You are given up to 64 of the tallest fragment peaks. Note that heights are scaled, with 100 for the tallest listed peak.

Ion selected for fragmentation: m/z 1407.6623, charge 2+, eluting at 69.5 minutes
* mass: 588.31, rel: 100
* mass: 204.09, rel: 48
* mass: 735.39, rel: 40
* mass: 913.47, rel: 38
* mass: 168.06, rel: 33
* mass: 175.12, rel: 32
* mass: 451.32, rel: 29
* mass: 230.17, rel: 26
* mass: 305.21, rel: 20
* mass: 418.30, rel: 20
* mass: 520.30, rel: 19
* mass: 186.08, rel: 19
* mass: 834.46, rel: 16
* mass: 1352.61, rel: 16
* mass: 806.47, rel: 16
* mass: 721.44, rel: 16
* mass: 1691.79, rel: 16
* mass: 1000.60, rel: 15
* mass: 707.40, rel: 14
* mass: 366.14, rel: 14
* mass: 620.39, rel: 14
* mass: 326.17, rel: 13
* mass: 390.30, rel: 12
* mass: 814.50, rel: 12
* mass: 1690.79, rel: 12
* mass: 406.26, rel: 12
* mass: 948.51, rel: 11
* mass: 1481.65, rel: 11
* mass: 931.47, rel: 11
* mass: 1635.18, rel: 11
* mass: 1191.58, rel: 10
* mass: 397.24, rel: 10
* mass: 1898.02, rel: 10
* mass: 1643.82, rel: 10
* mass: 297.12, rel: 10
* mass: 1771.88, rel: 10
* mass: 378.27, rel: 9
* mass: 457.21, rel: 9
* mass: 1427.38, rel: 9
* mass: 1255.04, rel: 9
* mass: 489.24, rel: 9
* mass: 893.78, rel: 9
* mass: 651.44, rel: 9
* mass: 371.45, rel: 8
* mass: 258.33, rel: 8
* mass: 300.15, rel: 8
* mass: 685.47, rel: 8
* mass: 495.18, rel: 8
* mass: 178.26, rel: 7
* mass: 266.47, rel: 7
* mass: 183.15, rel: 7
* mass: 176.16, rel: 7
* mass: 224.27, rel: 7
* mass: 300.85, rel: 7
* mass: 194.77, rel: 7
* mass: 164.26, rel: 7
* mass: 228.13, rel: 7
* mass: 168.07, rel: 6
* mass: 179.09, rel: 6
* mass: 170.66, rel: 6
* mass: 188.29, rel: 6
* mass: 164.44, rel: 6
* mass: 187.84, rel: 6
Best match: (+304.21)-TNTNVNC(+57.02)PIEC(+57.02)FM(+15.99)PLDVQADR
Assignment confidence: 90%
Mods: a TMTpro tag on the N-terminus, carbamidomethylation on C7, carbamidomethylation on C11 and oxidation on M13
Calculated monoisotopic mass: 2813.3107 Da
Bonds covered: 9 of 20
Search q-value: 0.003
Protein: Fibronectin (FN1, P02751)
Protein's organism: Homo sapiens
Fragment annotation: 175.12 y1 +R; 489.24 y4 +QAD; 588.31 y5 +V; 913.47 y8 +PLD; 406.26 b1 +(+304.21)-T; 520.30 b2 +N; 735.39 b4 +TN; 834.46 b5 +V; 948.51 b6 +N; 931.47 b6-NH3; 378.27 a1; 707.40 a4; 806.47 a5; 326.17 internal PLD; 305.21 whole tag

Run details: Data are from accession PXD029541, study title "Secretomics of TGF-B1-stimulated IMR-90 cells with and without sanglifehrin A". Species: Homo sapiens. Experimental condition: strain: IMR-90; material: lung fibroblast culture supernatant (secretome); method: TMT multiplexed, Orbitrap Fusion Lumos; extract: tryptic peptides. Proteins were cut into peptides with trypsin.